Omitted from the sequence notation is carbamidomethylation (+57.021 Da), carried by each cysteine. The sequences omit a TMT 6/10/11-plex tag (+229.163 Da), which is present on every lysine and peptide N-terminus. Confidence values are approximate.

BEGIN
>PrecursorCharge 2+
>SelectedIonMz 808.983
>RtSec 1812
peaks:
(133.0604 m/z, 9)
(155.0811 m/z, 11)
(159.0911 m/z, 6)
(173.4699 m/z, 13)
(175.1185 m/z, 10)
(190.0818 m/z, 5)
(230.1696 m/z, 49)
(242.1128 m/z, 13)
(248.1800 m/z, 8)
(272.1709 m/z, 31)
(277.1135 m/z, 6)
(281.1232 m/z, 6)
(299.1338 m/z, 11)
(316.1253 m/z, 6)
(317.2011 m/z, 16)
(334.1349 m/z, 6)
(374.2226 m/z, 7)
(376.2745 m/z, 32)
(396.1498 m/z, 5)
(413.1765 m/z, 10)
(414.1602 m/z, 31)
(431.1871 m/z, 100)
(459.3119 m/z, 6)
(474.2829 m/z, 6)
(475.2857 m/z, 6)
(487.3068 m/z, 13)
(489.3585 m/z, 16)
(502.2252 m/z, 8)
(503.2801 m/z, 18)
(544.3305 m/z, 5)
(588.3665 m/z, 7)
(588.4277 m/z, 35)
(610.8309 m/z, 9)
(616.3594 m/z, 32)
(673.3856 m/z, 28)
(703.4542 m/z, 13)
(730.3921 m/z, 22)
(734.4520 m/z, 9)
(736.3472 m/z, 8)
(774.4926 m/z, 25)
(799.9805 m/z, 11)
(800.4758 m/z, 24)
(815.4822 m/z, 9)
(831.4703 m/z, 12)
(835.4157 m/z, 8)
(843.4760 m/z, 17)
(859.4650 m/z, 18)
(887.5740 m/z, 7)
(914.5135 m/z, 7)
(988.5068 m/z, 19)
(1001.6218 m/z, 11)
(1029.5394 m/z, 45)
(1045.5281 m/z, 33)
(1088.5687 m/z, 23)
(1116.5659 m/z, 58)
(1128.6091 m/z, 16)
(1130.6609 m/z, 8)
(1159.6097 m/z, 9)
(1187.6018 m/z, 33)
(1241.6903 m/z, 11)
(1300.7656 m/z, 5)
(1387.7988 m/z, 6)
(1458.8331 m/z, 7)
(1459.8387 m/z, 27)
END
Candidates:
1) SGLENIADVLK 99%
Modified residues: only the fixed ones; Share of listed intensity explained: 38%; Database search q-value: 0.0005; Protein match: poly(A)-specific ribonuclease (CTHT_0025800, G0S680); Protein positions: 392-402; Organism: Chaetomium thermophilum; Measured neutral mass: 1615.951 Da; Residues whose order the peaks leave open: none
Annotated peaks:
  230.1696 cleaved tag
  1029.5394 b8
  588.4277 y3
  376.2745 y1
  774.4926 y5
  800.4758 p-NH3²⁺
  730.3921 b5
  843.4760 b6
  317.2011 b1
  489.3585 y2
  1128.6091 b9
  487.3068 b3
  703.4542 y4
  1001.6218 y7
  1241.6903 b10
  799.9805 p-H2O²⁺
  815.4822 a6
  1130.6609 y8
  914.5135 b7
  887.5740 y6
  374.2226 b2
  459.3119 a3
  1300.7656 y10

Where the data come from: The sample originates from Thermochaetoides thermophila. The sample: strain: CGMCC 3.17990; material: mycelium; medium: CCM medium; time: 3 days growth; temperature: 30, 50 and 55 °C mixed in one TMT set; fraction: 5. The peptides result from digestion with trypsin. Which instrument and fragmentation? Q Exactive Plus and HCD.